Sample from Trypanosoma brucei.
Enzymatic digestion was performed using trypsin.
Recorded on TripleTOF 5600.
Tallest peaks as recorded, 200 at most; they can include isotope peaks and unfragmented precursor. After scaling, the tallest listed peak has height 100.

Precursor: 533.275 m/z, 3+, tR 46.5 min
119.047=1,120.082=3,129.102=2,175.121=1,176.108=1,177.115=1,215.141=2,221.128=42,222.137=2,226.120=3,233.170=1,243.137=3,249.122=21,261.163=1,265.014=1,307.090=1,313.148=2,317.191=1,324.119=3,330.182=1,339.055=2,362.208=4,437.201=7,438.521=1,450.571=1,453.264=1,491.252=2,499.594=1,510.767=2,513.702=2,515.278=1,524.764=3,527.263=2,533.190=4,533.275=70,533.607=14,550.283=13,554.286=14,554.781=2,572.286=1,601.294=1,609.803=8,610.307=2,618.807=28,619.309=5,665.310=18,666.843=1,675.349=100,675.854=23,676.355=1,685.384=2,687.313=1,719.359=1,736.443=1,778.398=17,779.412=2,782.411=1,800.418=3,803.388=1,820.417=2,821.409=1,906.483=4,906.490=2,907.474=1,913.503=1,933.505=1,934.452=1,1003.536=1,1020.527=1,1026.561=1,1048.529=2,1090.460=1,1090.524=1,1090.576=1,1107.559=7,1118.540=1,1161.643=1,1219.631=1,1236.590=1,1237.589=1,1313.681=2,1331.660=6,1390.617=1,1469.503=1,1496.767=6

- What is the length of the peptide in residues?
  A total of 13 residues.

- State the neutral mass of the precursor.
  It comes to 1596.803 Da, via (m/z − 1.00728) × 3.

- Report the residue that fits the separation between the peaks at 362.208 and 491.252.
  The separation is 129.044, consistent with glutamate (E) at residue mass 129.043.

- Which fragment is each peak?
  y1 +R: 175.12
y2 +C(+45.99): 324.12
y3 +L: 437.20
y4 +L: 550.28
y5 +D: 665.31
y6 +L: 778.40
y7 +K: 906.49
y8 +N: 1020.53
y8++: 510.77
y9 +S: 1107.56
y9++: 554.29
y10 +E: 1236.59
y10++: 618.81
y11++ +L: 675.35
y11+++: 450.57
y12 +F: 1496.77
y12+++: 499.59
b2 +TF: 249.12
b3 +L: 362.21
b4 +E: 491.25
b7 +SNK: 820.42
b8 +L: 933.51
b9 +D: 1048.53
b9++: 524.76
y2-NH3: 307.09
y9-NH3: 1090.52
y10-H2O++: 609.80
y11-H2O: 1331.66
y11-NH3++: 666.84
b7-NH3: 803.39
a2: 221.13
precursor-H2O+++: 527.26
precursor+++: 533.28
internal LE-CO: 215.14
internal LE: 243.14
internal FL: 261.16
internal SNK: 330.18
immonium F: 120.08
precursor+++ isotope: 533.61
y9++ isotope: 554.78
y10-H2O++ isotope: 610.31
y10++ isotope: 619.31
y11++ isotope: 675.85
y11++ 2nd isotope: 676.36
y6 isotope: 779.41
b7 isotope: 821.41
y10 isotope: 1237.59

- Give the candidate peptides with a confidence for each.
  TFLESNKLDLLC(+45.99)R
Confidence: confident